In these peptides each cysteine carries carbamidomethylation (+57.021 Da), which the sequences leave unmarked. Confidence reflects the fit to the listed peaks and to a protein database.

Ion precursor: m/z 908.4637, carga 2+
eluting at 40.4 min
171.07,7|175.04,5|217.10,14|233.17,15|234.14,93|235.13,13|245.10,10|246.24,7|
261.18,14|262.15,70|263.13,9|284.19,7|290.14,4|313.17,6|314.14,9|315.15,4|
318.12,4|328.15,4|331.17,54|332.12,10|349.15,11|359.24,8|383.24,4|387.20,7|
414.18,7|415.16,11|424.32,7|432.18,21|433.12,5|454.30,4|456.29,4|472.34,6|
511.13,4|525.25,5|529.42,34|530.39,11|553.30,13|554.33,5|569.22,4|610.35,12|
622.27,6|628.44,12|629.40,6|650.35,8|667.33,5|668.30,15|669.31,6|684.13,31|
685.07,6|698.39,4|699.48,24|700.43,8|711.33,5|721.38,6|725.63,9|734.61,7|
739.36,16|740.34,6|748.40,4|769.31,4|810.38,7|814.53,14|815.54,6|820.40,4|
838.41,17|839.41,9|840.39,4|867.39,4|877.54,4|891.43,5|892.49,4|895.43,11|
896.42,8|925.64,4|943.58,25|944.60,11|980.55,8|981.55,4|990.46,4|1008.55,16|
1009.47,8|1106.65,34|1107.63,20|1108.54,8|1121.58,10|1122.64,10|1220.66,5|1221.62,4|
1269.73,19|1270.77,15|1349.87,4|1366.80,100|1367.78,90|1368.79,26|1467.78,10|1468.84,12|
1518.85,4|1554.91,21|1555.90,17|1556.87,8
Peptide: NFSTPYYEDAVGLLVK
Probability correct: 99%
Modifications: none
Elemental formula: C85H126N18O26
Monoisotopic mass: 1814.9091 Da
Cleavages seen: 13 of 15
Residues the ladder does not order: N1-F2, V15-K16
Assignments: 234.14 = a2+; 245.10 = b2-NH3+; 246.24 = y2+; 262.15 = b2+; 331.17 = b3-H2O+; 349.15 = b3+; 359.24 = y3+; 432.18 = b4-H2O+; 454.30 = y4-H2O+; 472.34 = y4+; 529.42 = y5+; 530.39 = y5+ isotope; 628.44 = y6+; 629.40 = y6+ isotope; 684.13 = y12++; 699.48 = y7+; 700.43 = y7+ isotope; 725.63 = y13-H2O++; 734.61 = y13++; 814.53 = y8+; 815.54 = y8+ isotope; 925.64 = y9-H2O+; 943.58 = y9+; 944.60 = y9+ isotope; 1106.65 = y10+; 1107.63 = y10+ isotope; 1269.73 = y11+; 1270.77 = y11+ isotope; 1366.80 = y12+; 1367.78 = y12+ isotope; 1467.78 = y13+; 1554.91 = y14+; 1555.90 = y14+ isotope

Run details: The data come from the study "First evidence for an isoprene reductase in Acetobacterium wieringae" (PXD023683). Recorded for this sample: organism: enrichment culture (Acetobacterium wieringae and Comamonas sp.); material: cells; medium: H2/bicarbonate minimal medium; treatment: isoprene; time: 10 days. The protease used was trypsin. Spectra were acquired by HCD fragmentation; the instrument was Orbitrap Fusion Lumos. Fragment m/z values are accurate only to about 0.5.